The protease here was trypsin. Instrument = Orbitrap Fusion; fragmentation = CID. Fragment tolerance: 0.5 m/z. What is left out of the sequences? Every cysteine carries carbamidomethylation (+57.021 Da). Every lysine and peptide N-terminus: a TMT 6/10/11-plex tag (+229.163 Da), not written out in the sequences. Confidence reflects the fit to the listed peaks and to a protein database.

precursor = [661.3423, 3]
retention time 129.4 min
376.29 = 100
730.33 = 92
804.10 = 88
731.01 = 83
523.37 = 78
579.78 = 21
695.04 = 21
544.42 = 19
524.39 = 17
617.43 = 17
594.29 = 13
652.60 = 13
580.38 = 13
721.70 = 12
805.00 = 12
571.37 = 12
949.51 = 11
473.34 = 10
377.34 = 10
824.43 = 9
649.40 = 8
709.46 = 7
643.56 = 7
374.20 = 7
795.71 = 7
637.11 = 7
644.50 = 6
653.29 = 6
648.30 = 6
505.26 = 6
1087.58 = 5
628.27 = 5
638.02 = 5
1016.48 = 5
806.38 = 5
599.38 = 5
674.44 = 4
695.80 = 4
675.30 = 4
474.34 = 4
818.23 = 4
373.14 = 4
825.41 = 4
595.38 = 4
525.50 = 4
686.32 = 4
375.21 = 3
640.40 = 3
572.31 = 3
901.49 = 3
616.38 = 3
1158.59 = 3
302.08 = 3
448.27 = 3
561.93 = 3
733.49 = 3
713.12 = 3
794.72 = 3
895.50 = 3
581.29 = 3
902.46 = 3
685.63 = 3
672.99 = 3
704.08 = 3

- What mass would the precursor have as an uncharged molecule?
  The calculation (m/z − 1.00728) × 3 returns 1981.005 Da.

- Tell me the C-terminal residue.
  Residue: lysine (K).

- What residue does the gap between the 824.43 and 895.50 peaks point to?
  Between the peaks lies a gap of 71.07, matching alanine (A), for which the residue mass is 71.04.

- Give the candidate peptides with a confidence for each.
  DLLSNEDAADDAFK, 99%

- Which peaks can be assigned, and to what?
  376.29 y1, 523.37 y2, 594.29 y3, 709.46 y4, 824.43 y5, 895.50 y6, 448.27 y6^2+, 571.37 b3, 901.49 b6, 1016.48 b7, 1087.58 b8, 544.42 b8^2+, 1158.59 b9, 579.78 b9^2+, 695.04 b11^2+, 730.33 b12^2+, 804.10 b13^2+, 949.51 y7-NH3, 640.40 b4-H2O, 377.34 y1 13C, 524.39 y2 13C, 572.31 b3 13C, 595.38 y3 13C, 825.41 y5 13C